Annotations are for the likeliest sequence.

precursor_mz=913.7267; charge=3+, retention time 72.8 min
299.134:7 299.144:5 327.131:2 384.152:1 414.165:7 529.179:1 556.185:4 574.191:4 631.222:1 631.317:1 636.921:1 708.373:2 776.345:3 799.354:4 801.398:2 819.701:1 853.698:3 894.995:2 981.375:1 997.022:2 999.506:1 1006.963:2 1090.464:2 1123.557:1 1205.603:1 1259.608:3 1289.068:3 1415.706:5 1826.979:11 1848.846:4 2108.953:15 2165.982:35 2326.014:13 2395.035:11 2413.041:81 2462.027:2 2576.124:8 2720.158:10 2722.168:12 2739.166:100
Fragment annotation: y10 (1259.608); y12 +GV (1415.706); y13^2+ +W (801.398); y15 +SC(cam) (1848.846); y17 +PY (2108.953); y18 +G (2165.982); y19 +C(cam) (2326.014); y20 +S (2413.041); y21 +Y (2576.124); b2 +YY (327.131); b3 +S (414.165); b4 +C(cam) (574.191); b5 +G (631.222); b20 (2462.027); y20-H2O (2395.035); b4-H2O (556.185); a2 (299.134); p (2739.166)
Top hit: YYSC(cam)GPYSC(cam)WGVNHNDQIFIMK (confidence 90%)
PTMs: carbamidomethylation on C4 and carbamidomethylation on C9
Molecular formula: C123H171N31O35S3
Calculated mass: 2738.1716 Da
Matched intensity: 81%
Backbone bonds with an ion: 10 of 21
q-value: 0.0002
Neutral mass: 2738.158 Da
Residues whose order the peaks leave open: P6-Y7, S8-C9, G11-V12, N13-I20, M21-K22

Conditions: The protease used was trypsin. Spectra from timsTOF Pro.